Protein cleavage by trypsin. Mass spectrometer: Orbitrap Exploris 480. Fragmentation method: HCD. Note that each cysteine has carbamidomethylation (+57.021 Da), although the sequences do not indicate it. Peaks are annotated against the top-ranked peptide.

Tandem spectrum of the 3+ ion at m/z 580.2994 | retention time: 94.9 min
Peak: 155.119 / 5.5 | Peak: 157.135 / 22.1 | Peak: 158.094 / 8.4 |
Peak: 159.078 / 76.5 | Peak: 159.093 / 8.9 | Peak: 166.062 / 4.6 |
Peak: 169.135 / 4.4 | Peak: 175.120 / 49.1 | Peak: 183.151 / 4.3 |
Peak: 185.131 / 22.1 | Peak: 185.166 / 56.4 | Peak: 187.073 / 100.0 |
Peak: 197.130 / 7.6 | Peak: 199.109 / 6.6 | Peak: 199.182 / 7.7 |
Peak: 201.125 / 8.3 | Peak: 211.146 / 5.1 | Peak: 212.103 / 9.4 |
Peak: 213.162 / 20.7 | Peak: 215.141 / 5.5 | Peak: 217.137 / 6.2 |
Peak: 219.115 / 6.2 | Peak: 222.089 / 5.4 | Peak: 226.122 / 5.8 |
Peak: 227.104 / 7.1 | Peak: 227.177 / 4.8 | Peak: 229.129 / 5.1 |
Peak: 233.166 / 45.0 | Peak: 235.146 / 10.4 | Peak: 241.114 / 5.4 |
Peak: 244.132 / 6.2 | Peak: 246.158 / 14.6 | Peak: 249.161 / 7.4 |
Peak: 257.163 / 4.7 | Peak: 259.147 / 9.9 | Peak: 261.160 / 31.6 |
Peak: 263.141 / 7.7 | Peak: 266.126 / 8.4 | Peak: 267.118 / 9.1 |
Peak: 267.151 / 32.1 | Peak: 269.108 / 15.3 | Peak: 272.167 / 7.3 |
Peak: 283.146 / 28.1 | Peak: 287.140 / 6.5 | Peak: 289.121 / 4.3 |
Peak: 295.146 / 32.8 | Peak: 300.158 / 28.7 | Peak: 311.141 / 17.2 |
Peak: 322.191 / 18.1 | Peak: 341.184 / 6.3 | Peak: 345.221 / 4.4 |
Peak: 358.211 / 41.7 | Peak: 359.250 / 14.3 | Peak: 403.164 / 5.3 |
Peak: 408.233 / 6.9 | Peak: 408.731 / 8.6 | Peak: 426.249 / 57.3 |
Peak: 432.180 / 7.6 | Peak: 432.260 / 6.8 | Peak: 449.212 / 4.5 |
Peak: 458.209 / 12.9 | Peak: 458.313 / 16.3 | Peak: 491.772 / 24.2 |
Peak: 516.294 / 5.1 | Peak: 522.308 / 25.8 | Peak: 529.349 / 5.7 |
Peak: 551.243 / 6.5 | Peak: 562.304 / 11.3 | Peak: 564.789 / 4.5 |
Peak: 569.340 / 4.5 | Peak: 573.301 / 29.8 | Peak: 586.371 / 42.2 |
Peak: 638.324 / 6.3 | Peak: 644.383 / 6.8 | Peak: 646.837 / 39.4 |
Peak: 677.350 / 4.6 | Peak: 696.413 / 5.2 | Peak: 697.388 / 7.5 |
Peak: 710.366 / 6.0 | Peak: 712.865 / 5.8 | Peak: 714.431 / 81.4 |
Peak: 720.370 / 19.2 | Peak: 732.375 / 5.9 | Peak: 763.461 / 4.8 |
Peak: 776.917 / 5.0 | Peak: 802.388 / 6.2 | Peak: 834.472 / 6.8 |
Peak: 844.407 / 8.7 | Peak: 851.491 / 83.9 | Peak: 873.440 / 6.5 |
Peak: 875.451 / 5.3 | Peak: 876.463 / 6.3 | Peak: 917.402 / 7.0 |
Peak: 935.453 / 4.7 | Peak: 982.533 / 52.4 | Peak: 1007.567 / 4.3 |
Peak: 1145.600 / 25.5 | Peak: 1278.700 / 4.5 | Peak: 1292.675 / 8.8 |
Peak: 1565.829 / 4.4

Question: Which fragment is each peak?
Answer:
y1 +R	175.12
y2 +A	246.16
y4 +VI	458.31
y5 +Q	586.37
y6 +Q	714.43
y7 +H	851.49
y7 2+	426.25
y8 +M	982.53
y8 2+	491.77
y9 +Y	1145.60
y9 2+	573.30
y10 +F	1292.68
y10 2+	646.84
y11 2+ +F	720.37
y12 2+ +L	776.92
b2 +GE	187.07
b3 +L	300.16
y1-NH3	158.09
y2-NH3	229.13
y5-NH3	569.34
y7-NH3	834.47
y9-NH3 2+	564.79
y10-NH3 2+	638.32
a2	159.08
int. IA-CO	157.14
int. IA	185.13
int. VI-CO	185.17
int. VI	213.16
int. LF-CO	233.17
int. MH-CO	241.11
int. LF	261.16
int. HQ	266.13
int. FF-CO	267.15
int. MH	269.11
int. FY-CO	283.15
int. FF	295.15
int. FY	311.14
int. LFF	408.23
int. FFY	458.21

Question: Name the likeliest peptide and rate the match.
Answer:
#1 GELFFYMHQQVIAR (99%)

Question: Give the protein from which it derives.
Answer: Phenoloxidase subunit 2 (Q27452), residues 236 to 249; the same sequence is also encoded elsewhere (other genes: 2).

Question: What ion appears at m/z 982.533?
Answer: You are looking at y8 at m/z 982.533, which corresponds to the last 8 residues (MHQQVIAR), charge 1+.